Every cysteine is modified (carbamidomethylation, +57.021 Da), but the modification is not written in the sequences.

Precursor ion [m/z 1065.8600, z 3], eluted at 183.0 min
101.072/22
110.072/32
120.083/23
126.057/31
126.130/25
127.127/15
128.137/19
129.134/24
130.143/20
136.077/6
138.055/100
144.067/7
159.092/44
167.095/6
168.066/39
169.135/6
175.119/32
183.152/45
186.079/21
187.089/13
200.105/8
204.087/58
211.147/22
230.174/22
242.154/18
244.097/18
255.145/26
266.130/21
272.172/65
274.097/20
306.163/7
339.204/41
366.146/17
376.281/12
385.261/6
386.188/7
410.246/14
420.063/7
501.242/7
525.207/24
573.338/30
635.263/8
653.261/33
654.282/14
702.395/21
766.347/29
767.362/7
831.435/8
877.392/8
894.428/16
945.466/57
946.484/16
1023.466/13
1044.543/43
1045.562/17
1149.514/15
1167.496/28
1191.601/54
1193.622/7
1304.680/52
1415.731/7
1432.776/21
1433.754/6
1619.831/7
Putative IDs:
1. GAHSDGQLQEGSPIQAWQLFVNEESTIPR via the M+1 peak, probability 80%
2. GAHSDGQLQEGSPIQAWQ[Deamidated]LFVNEESTIPR, probability 5%
Source protein: Polymeric immunoglobulin receptor (PIGR, P01833)
Location: 326-354
Matched peaks, assuming the first:
101.072  a2
110.072  Imm-H
120.083  Imm-F
159.092  Imm-W
175.119  y1
200.105  internal QA
255.145  y2-NH3
266.130  b3
272.172  y2
339.204  internal PIQ
385.261  y3
525.207  b6
573.338  y5
635.263  b7-H2O
653.261  b7
766.347  b8
831.435  y7
877.392  b9-NH3
945.466  y8
1023.466  b10
1044.543  y9
1149.514  b12-H2O
1167.496  b12
1191.601  y10
1304.680  y11
1415.731  y12-NH3

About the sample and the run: This sample is of Homo sapiens origin. Recorded for this sample: material: induced sputum supernatant. Fragmentation technique: HCD.